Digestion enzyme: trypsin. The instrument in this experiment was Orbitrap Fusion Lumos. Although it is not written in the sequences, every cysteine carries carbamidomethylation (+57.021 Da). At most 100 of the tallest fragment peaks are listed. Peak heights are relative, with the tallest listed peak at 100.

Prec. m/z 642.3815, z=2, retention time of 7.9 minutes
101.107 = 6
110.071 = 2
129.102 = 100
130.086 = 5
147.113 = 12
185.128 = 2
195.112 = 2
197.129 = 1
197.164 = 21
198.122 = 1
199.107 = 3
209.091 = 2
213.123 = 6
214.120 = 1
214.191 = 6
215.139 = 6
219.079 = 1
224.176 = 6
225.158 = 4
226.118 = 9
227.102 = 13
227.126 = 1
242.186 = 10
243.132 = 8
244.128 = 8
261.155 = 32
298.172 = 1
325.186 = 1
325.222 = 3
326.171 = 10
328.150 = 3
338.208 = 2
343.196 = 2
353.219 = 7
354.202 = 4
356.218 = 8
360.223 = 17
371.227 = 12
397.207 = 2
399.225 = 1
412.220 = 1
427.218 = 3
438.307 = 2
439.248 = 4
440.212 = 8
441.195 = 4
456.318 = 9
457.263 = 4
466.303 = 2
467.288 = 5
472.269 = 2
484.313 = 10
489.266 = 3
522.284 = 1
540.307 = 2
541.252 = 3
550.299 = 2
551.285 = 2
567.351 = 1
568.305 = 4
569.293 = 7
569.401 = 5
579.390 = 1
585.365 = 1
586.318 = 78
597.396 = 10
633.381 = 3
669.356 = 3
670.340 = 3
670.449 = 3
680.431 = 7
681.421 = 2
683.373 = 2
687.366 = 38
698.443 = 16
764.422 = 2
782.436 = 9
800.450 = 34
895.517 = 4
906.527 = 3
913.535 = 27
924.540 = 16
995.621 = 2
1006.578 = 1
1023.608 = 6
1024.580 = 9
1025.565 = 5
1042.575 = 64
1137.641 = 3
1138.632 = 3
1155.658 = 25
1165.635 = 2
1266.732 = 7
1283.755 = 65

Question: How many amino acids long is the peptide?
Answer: 11 residues long.

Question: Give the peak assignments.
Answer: 129.102 (y1-H2O), 586.318 (y5), 1283.755 (prec), 1042.575 (y9), 687.366 (y6), 800.450 (y7), 261.155 (y2), 913.535 (y8), 1155.658 (y10), 360.223 (y3), 698.443 (b6), 924.540 (b8), 227.102 (int. PE), 371.227 (b3), 147.113 (y1), 242.186 (b2), 484.313 (b4), 326.171 (int. PEV), 597.396 (b5), 456.318 (a4), 782.436 (y7-H2O), 243.132 (int. IE), 244.128 (y2-NH3), 356.218 (int. IEI), 440.212 (int. PEVN), 569.293 (y5-NH3), 353.219 (b3-H2O), 680.431 (b6-H2O), 215.139 (int. LT), 101.107 (a1), 1023.608 (b9), 214.191 (a2), 224.176 (b2-H2O), 569.401 (a5), 130.086 (y1-NH3), 467.288 (b4-NH3), 457.263 (int. EILT), 225.158 (b2-NH3), 354.202 (b3-NH3), 568.305 (y5-H2O), 895.517 (y8-H2O), 199.107 (int. TP), 669.356 (y6-H2O), 427.218 (int. TPEV), 1138.632 (y10-NH3), 633.381 (prec-H2O++), 670.340 (y6-NH3), 1137.641 (b10), 489.266 (y4), 328.150 (int. TPE), 670.449 (a6), 906.527 (b8-H2O), 209.091 (int. PE-H2O), 343.196 (y3-NH3), 681.421 (b6-NH3), 338.208 (int. IEI-H2O), 466.303 (b4-H2O), 1006.578 (b9-NH3), 214.120 (int. VN), 579.390 (b5-H2O), 197.129 (int. LT-H2O)

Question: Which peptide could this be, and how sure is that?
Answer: KIEILTPEVNK
Est. probability: 0.99
Other contenders: none in contention

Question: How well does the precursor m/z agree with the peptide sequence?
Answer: The m/z should be 642.3821 in theory, so the error is -0.9 ppm.

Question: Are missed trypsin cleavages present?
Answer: 1 missed, following K1.

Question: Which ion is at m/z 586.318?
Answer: Peak at m/z 586.318, assigned y5: the last 5 residues (PEVNK), charge 1+.